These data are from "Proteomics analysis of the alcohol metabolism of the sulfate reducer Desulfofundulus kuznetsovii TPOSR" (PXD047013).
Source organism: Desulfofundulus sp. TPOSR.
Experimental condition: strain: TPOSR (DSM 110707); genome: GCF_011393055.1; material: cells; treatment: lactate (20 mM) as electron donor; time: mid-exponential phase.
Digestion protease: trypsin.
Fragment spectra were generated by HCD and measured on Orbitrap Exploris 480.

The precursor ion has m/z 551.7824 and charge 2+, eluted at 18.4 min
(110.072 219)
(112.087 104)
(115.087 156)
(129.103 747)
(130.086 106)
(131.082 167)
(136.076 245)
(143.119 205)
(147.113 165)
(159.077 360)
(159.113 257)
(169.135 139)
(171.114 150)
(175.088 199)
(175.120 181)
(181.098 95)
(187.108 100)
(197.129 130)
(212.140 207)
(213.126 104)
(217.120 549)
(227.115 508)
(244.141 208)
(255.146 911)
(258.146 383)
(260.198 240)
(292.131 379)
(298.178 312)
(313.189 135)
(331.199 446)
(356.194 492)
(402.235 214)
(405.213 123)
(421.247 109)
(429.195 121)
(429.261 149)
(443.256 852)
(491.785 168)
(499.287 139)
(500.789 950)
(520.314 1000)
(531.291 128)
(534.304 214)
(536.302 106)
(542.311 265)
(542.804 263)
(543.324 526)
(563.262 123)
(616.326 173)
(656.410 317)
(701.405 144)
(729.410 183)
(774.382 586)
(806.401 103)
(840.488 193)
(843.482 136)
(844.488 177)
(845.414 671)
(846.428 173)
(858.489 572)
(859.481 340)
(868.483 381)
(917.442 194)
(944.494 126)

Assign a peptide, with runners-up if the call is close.
SAVAGWEAPSK
Chance of being right: 0.99
Runners-up: n/a

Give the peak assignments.
147.113 → y1+
331.199 → y3+
402.235 → y4+
774.382 → y7+
845.414 → y8+
944.494 → y9+
159.077 → b2+
258.146 → b3+
129.103 → y1-H2O+
130.086 → y1-NH3+
217.120 → y2-NH3+
313.189 → y3-H2O+
131.082 → a2+

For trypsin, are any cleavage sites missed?
None present.

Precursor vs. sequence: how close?
The theoretical value, m/z 551.7800, yields a relative error of +4.3 ppm.

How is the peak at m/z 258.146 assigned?
That peak, m/z 258.146, is b3+: the first 3 residues (SAV), charge 1+.

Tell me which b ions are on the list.
b2 and b3.